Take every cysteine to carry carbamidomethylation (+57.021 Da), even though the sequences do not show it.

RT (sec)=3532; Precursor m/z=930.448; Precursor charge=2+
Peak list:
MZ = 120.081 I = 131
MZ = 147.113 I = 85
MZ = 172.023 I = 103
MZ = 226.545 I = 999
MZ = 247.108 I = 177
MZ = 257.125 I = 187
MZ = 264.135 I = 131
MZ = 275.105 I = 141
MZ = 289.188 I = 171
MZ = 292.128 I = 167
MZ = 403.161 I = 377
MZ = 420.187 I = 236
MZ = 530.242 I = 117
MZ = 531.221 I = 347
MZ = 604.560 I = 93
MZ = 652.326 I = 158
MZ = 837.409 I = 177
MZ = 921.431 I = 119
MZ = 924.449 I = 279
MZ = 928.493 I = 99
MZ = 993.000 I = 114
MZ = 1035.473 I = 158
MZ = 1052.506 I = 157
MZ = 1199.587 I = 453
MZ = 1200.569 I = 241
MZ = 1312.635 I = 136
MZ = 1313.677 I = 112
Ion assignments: 147.113 -> y1 +K; 289.188 -> y3 +AA; 652.326 -> y6 +FSE; 837.409 -> y8 +GQ; 924.449 -> y9 +S; 1052.506 -> y10 +Q; 1199.587 -> y11 +F; 1312.635 -> y12 +L; 292.128 -> b2 +QY; 420.187 -> b3 +Q; 1035.473 -> y10-17; 275.105 -> b2-17; 403.161 -> b3-17; 530.242 -> b4-18; 531.221 -> b4-17; 264.135 -> a2; 921.431 -> precursor-18^2; 257.125 -> QQ internal; 120.081 -> Imm-F
Rank 1: QYQQLFQSGQFSEAAK (very strong)
Chemical formula: C83H122N22O27 | Matched intensity: 66% | Bonds covered: 10 of 15 | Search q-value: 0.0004 | Protein match: Clathrin heavy chain (FOMPIDRAFT_98027, S8FRR9) | Neutral mass: 1858.881 Da | Residues the ladder does not order: Q1-Y2, G9-Q10, F11-E13

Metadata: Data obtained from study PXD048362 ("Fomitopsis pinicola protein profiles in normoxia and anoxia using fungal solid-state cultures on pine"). Species of origin: Fomitopsis pinicola. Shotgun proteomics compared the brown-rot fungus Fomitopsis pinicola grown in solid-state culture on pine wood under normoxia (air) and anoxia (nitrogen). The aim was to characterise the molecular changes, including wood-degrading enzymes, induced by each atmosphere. Proteins were proteolysed with trypsin. Spectrometer: Orbitrap Exploris 480.